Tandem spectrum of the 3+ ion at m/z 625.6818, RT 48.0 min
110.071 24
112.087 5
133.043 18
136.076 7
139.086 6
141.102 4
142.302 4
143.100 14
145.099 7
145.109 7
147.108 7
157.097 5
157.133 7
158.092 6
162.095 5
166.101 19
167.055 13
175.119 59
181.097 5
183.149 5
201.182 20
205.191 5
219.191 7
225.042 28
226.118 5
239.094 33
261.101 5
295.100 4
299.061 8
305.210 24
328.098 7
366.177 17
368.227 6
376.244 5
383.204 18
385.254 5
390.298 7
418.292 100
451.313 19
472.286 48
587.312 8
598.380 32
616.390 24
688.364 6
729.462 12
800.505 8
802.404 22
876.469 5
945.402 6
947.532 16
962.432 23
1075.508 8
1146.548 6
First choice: [iTRAQ8plex]-IPTIALC[Carbamidomethyl]NTDSPLR
Confidence in the match: 65%
Could also be: [iTRAQ8plex]-LPTIALC[Carbamidomethyl]NTDSPLR (30%)
Mass alone cannot separate the I and L versions.
Fragment matches under the best match: 175.119 -> y1; 385.254 -> y3; 472.286 -> y4; 587.312 -> y5; 688.364 -> y6; 802.404 -> y7; 962.432 -> y8; 1075.508 -> y9; 1146.548 -> y10; 418.292 -> b1; 616.390 -> b3; 800.505 -> b5; 158.092 -> y1-NH3; 368.227 -> y3-NH3; 945.402 -> y8-NH3; 598.380 -> b3-H2O; 390.298 -> a1; 112.087 -> immonium R-NH3; 133.043 -> immonium C(cam); 305.210 -> whole tag

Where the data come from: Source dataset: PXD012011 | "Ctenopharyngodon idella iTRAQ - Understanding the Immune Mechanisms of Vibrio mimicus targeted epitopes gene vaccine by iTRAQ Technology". Biological source: Ctenopharyngodon idella. Proteins were proteolysed with trypsin. The experiment used Q Exactive as its mass spectrometer.